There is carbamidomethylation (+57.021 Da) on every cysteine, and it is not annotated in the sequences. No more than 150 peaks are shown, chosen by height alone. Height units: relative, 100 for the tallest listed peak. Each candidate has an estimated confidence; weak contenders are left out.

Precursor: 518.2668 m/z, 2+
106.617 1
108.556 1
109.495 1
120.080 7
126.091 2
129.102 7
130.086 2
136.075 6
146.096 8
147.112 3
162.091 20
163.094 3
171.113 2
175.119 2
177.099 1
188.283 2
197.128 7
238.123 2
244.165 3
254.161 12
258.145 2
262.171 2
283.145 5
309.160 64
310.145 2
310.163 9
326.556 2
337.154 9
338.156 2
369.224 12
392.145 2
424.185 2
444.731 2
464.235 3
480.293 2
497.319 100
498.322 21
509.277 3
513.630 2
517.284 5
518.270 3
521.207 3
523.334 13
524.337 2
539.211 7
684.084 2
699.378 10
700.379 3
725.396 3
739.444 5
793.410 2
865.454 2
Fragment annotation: 497.32 is y4 | 309.16 is a2 | 498.32 is y4 13C | 254.16 is int PR | 699.38 is y6 | 310.16 is a2 13C | 337.15 is b2 | 146.10 is a1 | 129.10 is y1-H2O | 120.08 is F immonium | 539.21 is b4 | 136.08 is Y immonium | 147.11 is y1 | 700.38 is y6 13C | 521.21 is b4-H2O | 244.17 is y2 | 480.29 is y4-NH3 | 338.16 is b2 13C | 424.19 is b3 | 130.09 is y1-NH3
Call: [Delta:H(2)C(2)]-FYSDPRPK (60%)

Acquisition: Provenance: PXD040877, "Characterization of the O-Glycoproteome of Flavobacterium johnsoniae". The material is from Flavobacterium johnsoniae UW101. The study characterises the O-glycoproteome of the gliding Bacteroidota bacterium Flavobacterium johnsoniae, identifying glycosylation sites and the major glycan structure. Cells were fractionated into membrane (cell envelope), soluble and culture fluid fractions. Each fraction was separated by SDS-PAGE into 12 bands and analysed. Sample details: strain: UW101; extract: SDS-PAGE gel bands, trypsin digest. The protease used was trypsin. The instrument was Orbitrap Fusion Lumos.